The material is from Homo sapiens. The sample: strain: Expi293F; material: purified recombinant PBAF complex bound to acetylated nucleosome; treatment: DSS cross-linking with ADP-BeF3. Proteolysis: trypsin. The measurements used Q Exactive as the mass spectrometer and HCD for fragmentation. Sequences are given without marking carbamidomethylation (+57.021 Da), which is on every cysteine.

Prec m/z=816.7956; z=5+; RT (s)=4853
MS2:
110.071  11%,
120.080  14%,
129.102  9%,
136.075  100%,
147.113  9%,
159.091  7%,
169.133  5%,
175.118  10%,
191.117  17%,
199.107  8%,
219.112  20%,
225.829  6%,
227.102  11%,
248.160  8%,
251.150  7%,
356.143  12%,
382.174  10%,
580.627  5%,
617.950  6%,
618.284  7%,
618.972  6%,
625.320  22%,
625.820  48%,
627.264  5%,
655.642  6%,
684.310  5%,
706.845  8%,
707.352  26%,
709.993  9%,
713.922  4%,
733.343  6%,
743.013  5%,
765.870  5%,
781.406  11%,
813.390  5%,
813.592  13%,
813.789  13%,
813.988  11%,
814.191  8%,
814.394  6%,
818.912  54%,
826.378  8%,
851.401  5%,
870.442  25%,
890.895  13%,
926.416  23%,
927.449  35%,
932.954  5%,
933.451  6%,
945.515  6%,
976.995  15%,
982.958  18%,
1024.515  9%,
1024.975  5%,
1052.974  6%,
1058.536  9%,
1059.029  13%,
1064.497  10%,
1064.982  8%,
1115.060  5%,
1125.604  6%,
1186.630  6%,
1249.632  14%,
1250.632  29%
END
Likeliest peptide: WTNTSHHPEYLVGEEALYVNPLDCYNIHWPIRR 90%
Mods: only the fixed ones
Calculated mass: 4078.9537 Da
Precursor mass error: -3.0 ppm
Share of listed intensity explained: 46%
Bonds covered: 11 of 32
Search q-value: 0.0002
Marked peaks: 136.08 [imm(Y)]; 927.45 [y14++]; 870.44 [y13++]; 926.42 [b16++]; 982.96 [b17++]; 977.00 [y15++]; 890.90 [b15++]; 1059.03 [y16++ isotope]; 227.10 [internal PE]; 110.07 [imm(H)]; 1064.50 [b18++]; 175.12 [y1]; 709.99 [b18+++]; 1058.54 [y16++]; 826.38 [b14++]; 199.11 [internal PE-CO]; 159.09 [imm(W)]; 618.28 [b16+++ isotope]; 251.15 [internal IH]; 733.34 [b12++]; 655.64 [b17+++]; 617.95 [b16+++]; 813.39 [b21+++]; 627.26 [b10++]; 580.63 [y13+++]; 743.01 [b19+++]; 1115.06 [y17++]